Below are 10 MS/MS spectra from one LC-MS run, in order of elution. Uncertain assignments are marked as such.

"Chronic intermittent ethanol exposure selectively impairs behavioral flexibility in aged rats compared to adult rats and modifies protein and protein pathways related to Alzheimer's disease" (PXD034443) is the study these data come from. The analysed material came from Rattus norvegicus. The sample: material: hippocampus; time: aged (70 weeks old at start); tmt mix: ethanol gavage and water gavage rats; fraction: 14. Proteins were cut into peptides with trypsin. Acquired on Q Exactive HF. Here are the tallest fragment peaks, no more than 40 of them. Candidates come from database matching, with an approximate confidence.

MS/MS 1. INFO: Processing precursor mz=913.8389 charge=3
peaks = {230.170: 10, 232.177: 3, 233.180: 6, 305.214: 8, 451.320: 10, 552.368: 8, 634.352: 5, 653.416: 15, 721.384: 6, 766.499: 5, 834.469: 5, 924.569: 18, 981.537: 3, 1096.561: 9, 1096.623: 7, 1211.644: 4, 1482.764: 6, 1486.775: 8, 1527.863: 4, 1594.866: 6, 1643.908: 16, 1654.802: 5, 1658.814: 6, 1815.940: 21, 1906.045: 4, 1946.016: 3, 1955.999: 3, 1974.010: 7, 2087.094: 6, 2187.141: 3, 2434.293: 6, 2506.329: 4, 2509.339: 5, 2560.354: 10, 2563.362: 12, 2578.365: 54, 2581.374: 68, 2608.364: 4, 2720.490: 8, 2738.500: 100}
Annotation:
- y1, 451.320
- y2, 552.368
- y3, 653.416
- y4, 766.499
- y6, 924.569
- y8, 1096.623
- y9, 1211.644
- y12, 1906.045
- b3, 634.352
- b4, 721.384
- b5, 834.469
- b6, 981.537
- b7, 1096.561
- b11, 1815.940
- b13, 1974.010
- b14, 2087.094
- b13-H2O, 1955.999
- a13, 1946.016
- tag ion, 305.214
Shortlist: {"(tmtpro)-E(-h2o)AFSLFDK(tmtpro)DGDGTITTK(tmtpro)": "moderate, 75%", "(tmtpro)-EAFS(-h2o)LFDK(tmtpro)DGDGTITTK(tmtpro)": "very low, 10%"}

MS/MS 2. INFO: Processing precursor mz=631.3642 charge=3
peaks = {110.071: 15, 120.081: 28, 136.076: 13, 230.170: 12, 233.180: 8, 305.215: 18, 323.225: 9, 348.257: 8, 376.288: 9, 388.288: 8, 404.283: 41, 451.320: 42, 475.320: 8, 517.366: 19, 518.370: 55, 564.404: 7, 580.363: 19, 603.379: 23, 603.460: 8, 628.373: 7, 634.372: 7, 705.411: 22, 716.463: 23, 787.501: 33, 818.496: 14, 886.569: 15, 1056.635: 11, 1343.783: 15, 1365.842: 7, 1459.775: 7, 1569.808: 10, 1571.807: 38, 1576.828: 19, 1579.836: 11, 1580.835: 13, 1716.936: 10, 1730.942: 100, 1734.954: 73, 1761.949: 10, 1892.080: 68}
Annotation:
- y1, 451.320
- p, 1892.080
- tag ion, 305.215
Shortlist: {"(tmtpro)-TLAMDTILANAK(tmtpro) with a sodium ion in place of a proton (+21.982 Da) (unlocalised)": "very low, 30%", "(tmtpro)-TFTPYERLEK(tmtpro)": "very low, 10%"}

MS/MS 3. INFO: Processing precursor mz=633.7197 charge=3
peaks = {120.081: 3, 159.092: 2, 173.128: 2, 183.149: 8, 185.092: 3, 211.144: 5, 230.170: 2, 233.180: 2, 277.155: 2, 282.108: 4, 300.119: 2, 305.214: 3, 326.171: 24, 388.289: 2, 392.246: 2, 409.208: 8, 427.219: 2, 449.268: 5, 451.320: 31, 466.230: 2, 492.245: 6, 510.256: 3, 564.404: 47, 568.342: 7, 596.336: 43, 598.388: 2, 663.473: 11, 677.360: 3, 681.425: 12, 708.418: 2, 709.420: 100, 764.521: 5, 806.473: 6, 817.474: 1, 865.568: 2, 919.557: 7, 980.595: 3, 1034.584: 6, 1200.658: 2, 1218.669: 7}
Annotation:
- y1, 451.320
- y2, 564.404
- y3, 663.473
- y4, 764.521
- y5, 865.568
- y6, 980.595
- b1, 392.246
- b2, 449.268
- b3, 596.336
- b4, 709.420
- b5, 806.473
- b6, 919.557
- b7, 1034.584
- b9-H2O, 1218.669
- a3, 568.342
- a4, 681.425
- internal IP-CO, 183.149
- internal IP, 211.144
- internal PLD, 326.171
- internal PLDT, 427.219
- imm F, 120.081
- tag ion, 305.214
Shortlist: {"(tmtpro)-SGFIPLDTTVLK(tmtpro)": "very high, 99%"}
Matched intensity: 87%
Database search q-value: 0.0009

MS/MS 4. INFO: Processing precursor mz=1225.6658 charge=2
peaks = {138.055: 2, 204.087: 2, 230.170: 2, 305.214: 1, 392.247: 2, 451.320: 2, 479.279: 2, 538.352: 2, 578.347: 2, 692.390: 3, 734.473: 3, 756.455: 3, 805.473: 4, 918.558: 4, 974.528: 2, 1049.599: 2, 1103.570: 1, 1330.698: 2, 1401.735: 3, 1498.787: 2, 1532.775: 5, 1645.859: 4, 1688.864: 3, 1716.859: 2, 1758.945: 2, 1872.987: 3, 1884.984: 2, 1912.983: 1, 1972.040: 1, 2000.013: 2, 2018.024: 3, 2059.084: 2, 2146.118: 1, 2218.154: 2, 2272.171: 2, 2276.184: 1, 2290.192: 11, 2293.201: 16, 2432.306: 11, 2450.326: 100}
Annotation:
- y1, 451.320
- y2, 538.352
- y4, 734.473
- y7, 1103.570
- y9, 1330.698
- y10, 1401.735
- y11, 1532.775
- y12, 1645.859
- y13, 1758.945
- y14, 1872.987
- y15, 1972.040
- y16, 2059.084
- b1, 392.247
- b2, 479.279
- b3, 578.347
- b4, 692.390
- b5, 805.473
- b6, 918.558
- b7, 1049.599
- b11, 1498.787
- b13, 1716.859
- b15, 1912.983
- b16, 2000.013
- a13, 1688.864
- a15, 1884.984
- p, 2450.326
- tag ion, 305.214
Shortlist: {"(tmtpro)-SSVNLLMANLESMPVSK(tmtpro) and a sodium ion in place of a proton (+21.982 Da), position not fixed by the fragments": "high, 90%"}

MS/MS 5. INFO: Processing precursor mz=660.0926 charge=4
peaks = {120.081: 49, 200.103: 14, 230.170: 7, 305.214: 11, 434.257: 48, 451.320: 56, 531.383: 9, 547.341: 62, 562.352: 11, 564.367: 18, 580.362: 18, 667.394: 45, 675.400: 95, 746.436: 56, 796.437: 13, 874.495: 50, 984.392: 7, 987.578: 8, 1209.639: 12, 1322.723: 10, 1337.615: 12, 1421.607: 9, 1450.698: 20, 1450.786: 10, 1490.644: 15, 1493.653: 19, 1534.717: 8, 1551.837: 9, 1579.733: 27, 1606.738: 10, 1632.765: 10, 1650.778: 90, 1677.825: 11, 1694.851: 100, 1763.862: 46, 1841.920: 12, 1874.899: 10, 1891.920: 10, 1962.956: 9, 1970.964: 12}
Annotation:
- y1, 451.320
- y2, 580.362
- y3, 667.394
- y4, 796.437
- y8, 1337.615
- y9, 1450.698
- y10, 1579.733
- y11, 1650.778
- y12, 1763.862
- y13, 1891.920
- y14, 1962.956
- b1, 434.257
- b2, 547.341
- b3, 675.400
- b4, 746.436
- b5, 874.495
- b6, 987.578
- b12, 1694.851
- b13, 1841.920
- b14, 1970.964
- y2-H2O, 562.352
- y11-H2O, 1632.765
- y13-NH3, 1874.899
- b12-NH3, 1677.825
- internal QA, 200.103
- imm F, 120.081
- tag ion, 305.214
Shortlist: {"(tmtpro)-ELQAQIAELQEDFESEK(tmtpro) with a sodium ion in place of a proton (+21.982 Da); the site is not settled": "high, 90%"}

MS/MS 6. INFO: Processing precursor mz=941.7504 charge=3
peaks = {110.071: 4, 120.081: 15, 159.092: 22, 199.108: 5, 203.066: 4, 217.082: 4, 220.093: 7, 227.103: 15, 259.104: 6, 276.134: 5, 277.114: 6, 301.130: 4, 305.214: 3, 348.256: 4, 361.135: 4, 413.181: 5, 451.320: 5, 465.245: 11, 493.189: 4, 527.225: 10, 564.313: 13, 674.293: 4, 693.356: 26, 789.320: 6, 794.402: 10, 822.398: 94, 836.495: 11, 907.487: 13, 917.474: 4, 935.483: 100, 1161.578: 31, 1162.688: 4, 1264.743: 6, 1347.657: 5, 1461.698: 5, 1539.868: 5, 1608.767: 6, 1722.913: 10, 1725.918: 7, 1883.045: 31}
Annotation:
- y2, 220.093
- y3, 277.114
- y5, 493.189
- b1, 465.245
- b2, 564.313
- b3, 693.356
- b4, 822.398
- b5, 935.483
- b7, 1161.578
- b8, 1347.657
- b9, 1461.698
- b10, 1608.767
- y2-NH3, 203.066
- y3-H2O, 259.104
- b5-H2O, 917.474
- a4, 794.402
- a5, 907.487
- internal PE-CO, 199.108
- internal SE, 217.082
- internal PE, 227.103
- internal FQ, 276.134
- internal WN, 301.130
- internal SEGS, 361.135
- internal PEW, 413.181
- internal PEWN, 527.225
- internal PEWNF, 674.293
- internal PEWNFD, 789.320
- imm F, 120.081
- imm W, 159.092
- tag ion, 305.214
Shortlist: {"(tmtpro)-C(cam)VEELPEWNFDGSSTFQSEGSN": "very high, 99%"}
Matched intensity: 84%
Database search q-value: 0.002

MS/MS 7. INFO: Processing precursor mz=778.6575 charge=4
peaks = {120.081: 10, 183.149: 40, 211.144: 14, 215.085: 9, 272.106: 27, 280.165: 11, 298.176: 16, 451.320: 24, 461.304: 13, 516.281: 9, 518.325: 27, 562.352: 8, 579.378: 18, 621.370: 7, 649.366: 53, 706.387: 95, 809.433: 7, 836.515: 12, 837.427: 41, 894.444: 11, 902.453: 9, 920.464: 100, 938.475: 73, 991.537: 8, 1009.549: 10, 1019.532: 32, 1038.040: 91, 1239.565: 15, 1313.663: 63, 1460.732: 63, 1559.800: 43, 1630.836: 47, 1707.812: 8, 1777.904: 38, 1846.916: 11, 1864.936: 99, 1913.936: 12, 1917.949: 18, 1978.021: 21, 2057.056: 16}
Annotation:
- y1, 451.320
- y2, 579.378
- y5, 836.515
- y9, 1313.663
- y10, 1460.732
- y11, 1559.800
- y12, 1630.836
- y13, 1777.904
- y14, 1864.936
- y15, 1978.021
- y16++, 1038.040
- b2, 461.304
- b3, 518.325
- b4, 649.366
- b5, 706.387
- b6, 837.427
- b7, 938.475
- y2-NH3, 562.352
- y14-H2O, 1846.916
- y16-H2O, 2057.056
- b7-H2O, 920.464
- b8-H2O, 1019.532
- a4, 621.370
- a6, 809.433
- internal PI-CO, 183.149
- internal PI, 211.144
- internal TVP-H2O, 280.165
- internal TVP, 298.176
- internal PISFA, 516.281
- imm F, 120.081
Shortlist: {"(tmtpro)-GVGMGMTVPISFAVFPNEDGSLQK(tmtpro) and a sodium ion in place of a proton (+21.982 Da), position not fixed by the fragments": "high, 90%"}

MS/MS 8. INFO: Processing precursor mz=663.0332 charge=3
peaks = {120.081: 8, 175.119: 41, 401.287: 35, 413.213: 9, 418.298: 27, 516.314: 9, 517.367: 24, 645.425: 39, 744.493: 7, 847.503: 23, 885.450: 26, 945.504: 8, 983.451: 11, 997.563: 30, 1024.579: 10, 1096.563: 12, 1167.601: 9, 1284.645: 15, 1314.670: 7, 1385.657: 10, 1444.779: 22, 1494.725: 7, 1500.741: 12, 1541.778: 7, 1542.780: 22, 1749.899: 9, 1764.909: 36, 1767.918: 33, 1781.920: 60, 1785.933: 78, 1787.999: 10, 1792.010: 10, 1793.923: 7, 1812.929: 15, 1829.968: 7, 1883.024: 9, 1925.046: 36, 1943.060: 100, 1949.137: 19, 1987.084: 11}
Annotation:
- y1, 175.119
- y3, 401.287
- y4, 516.314
- y7, 847.503
- b1, 418.298
- b2, 517.367
- b3, 645.425
- b4, 744.493
- y8-NH3, 983.451
- p, 1987.084
- imm F, 120.081
Shortlist: {"(tmtpro)-IVQVTAADAFLDLIR and a calcium ion in place of two protons (+37.947 Da), position not fixed by the fragments": "high, 90%"}

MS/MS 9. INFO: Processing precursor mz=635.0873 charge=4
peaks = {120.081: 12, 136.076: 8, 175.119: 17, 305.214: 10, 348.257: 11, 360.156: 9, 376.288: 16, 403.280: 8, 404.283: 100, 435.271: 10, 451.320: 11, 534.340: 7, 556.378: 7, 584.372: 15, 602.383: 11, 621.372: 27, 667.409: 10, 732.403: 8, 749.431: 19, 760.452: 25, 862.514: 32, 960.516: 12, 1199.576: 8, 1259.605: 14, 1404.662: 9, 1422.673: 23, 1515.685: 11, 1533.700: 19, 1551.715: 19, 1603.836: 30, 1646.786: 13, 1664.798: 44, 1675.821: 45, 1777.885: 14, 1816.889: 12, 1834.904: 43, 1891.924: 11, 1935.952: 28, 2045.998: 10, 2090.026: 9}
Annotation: nothing assigned
Shortlist: unknown

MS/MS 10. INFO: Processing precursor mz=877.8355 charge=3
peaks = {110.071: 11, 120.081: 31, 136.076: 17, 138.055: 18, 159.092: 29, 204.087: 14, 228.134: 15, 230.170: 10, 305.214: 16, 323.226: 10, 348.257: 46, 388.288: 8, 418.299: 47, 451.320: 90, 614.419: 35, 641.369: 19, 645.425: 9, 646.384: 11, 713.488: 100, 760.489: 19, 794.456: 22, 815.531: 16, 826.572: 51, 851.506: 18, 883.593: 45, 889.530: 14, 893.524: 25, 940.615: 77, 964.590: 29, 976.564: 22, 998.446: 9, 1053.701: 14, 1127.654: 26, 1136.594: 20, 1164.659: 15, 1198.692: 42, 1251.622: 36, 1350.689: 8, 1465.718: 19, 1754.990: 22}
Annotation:
- y1, 451.320
- y4, 760.489
- y5, 889.530
- y6, 976.564
- y7, 1136.594
- y8, 1251.622
- y9, 1350.689
- y10, 1465.718
- b1, 418.299
- b3, 614.419
- b4, 713.488
- b5, 826.572
- b6, 883.593
- b7, 940.615
- b8, 1053.701
- internal IGG, 228.134
- tag ion, 305.214
Shortlist: {"(tmtpro)-LPVVIGGLLDVDC(cam)SED(-h2o)VIK(tmtpro)": "moderate, 80%"}